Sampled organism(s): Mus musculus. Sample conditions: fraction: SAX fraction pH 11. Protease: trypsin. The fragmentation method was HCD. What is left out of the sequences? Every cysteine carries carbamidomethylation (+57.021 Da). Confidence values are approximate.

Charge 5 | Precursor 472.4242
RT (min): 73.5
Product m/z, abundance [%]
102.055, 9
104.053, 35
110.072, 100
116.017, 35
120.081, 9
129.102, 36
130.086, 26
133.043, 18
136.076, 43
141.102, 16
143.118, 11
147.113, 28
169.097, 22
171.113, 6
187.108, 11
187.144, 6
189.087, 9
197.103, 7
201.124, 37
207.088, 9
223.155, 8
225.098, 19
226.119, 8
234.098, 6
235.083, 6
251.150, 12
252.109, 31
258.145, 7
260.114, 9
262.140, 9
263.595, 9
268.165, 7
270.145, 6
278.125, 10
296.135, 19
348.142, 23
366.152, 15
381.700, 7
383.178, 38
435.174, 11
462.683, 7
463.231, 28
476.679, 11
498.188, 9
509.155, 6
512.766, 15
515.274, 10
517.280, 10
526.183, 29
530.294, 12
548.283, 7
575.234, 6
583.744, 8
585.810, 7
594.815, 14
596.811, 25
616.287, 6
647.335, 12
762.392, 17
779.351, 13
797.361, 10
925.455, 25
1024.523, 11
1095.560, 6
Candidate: HNNCMASHLTPAVYARLCDK
Chance of being right: 99%
Precursor error: +0.8 ppm | Matched intensity: 74% | Backbone bonds with an ion: 13 of 19 | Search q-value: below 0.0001 | From protein: Creatine kinase U-type, mitochondrial (Ckmt1, P30275) | Residues: 60-79
Assigned peaks: imm. M = 104.053 | imm. H = 110.072 | y1-H2O+ = 129.102 | y1-NH3+ = 130.086 | imm. C(cam) = 133.043 | imm. Y = 136.076 | int PA-CO = 141.102 | int AV-CO = 143.118 | y1+ = 147.113 | int PA = 169.097 | int AV = 171.113 | int SH-CO = 197.103 | int SH-H2O = 207.088 | int HL-CO = 223.155 | int SH = 225.098 | b2-H2O+ = 234.098 | b2-NH3+ = 235.083 | int HL = 251.150 | b2+ = 252.109 | y2+ = 262.140 | b4++ = 263.595 | int PAV = 268.165 | int TPA = 270.145 | int ASH-H2O = 278.125 | int ASH = 296.135 | b3-H2O+ = 348.142 | b3+ = 366.152 | y6++ = 381.700 | y7++ = 463.231 | b8++ = 476.679 | a4+ = 498.188 | b4-NH3+ = 509.155 | y8++ = 512.766 | y13+++ = 515.274 | b4+ = 526.183 | y9++ = 548.283 | b10-NH3++ = 575.234 | b10++ = 583.744 | y10++ = 596.811 | y11++ = 647.335 | y6+ = 762.392 | y7+ = 925.455 | y8+ = 1024.523 | y9+ = 1095.560